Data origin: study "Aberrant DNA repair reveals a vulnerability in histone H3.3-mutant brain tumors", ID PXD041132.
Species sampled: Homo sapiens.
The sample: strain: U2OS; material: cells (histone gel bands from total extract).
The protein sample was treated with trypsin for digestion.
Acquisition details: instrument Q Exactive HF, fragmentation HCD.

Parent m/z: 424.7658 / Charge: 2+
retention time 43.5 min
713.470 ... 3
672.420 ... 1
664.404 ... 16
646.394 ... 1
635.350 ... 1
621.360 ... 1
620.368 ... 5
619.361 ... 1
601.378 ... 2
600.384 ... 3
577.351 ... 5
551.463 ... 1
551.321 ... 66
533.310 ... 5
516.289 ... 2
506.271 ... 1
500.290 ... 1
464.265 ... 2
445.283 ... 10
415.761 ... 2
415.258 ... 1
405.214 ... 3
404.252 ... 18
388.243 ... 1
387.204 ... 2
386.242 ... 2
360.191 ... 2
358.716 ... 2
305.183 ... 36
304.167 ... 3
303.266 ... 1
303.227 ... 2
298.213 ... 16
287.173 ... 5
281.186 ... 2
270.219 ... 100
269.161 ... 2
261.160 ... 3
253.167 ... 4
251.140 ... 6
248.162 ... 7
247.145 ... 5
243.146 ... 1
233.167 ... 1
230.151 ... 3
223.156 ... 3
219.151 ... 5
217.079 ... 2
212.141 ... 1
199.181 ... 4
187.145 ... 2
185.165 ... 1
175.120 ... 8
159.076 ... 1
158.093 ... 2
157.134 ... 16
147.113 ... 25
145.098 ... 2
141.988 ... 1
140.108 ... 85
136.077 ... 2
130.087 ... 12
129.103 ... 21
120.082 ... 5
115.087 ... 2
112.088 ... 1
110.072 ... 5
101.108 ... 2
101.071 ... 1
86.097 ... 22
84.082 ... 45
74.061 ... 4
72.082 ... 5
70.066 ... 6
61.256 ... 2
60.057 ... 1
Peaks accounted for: [(147.11, "y1"), (248.16, "y2"), (305.18, "y3"), (404.25, "y4"), (551.32, "y5"), (664.40, "y6"), (298.21, "b2"), (445.28, "b3"), (601.38, "b5"), (129.10, "y1-18"), (130.09, "y1-17"), (230.15, "y2-18"), (287.17, "y3-18"), (386.24, "y4-18"), (533.31, "y5-18"), (646.39, "y6-18"), (281.19, "b2-17"), (157.13, "a1"), (270.22, "a2"), (415.76, "prec-18^2"), (159.08, "internal GT"), (219.15, "internal FV-28"), (233.17, "internal IF-28"), (247.15, "internal FV"), (261.16, "internal IF"), (304.17, "internal FVG"), (405.21, "internal FVGT"), (72.08, "imm(V)"), (74.06, "imm(T)"), (84.08, "imm(K-17)"), (86.10, "imm(L/I)"), (101.11, "imm(K)"), (120.08, "imm(F)")]
Candidate: K[+56.0262]IFVGTK, 0.90
Elemental formula: C41H69N9O10 | Calculated monoisotopic mass: 847.5167 Da | Mass error: +0.4 ppm | Share of listed intensity explained: 72% | Bonds covered: 6 of 6 | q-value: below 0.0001 | Protein: Small ribosomal subunit protein eS4, X isoform (RPS4X, P62701) | Residues: 128-134 | Species: Homo sapiens | Residues the ladder does not order: none